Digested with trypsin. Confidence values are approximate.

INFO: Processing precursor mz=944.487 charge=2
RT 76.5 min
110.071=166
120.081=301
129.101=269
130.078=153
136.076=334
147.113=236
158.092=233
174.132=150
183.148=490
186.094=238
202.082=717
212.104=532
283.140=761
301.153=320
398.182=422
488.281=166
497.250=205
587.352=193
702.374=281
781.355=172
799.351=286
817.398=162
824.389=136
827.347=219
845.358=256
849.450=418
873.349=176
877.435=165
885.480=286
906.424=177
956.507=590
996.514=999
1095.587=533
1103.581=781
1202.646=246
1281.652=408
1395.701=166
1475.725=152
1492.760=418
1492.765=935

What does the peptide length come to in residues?
The peptide is 16 residues long.

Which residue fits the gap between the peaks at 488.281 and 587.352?
That is a gap of 99.071, so it matches valine (V) (residue mass 99.068).

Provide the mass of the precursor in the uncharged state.
That works out to 1886.959 Da: (m/z − 1.00728) × 2.

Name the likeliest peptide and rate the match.
NAPLPNWVFFDVNNLK, probability 99%

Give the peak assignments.
120.081 imm F
129.101 y1-H2O+
147.113 y1+
158.092 a2+
283.140 b3+
398.182 internal PNW
488.281 y4+
497.250 internal PNWV
587.352 y5+
702.374 y6+
849.450 y7+
996.514 y8+
1095.587 y9+
1281.652 y10+
1395.701 y11+
1475.725 y12-NH3+
1492.760 y12+

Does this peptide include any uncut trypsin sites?
None present.

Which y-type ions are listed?
y1, y4, y5, y6, y7, y8, y9, y10, y11 and y12.

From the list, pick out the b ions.
b3.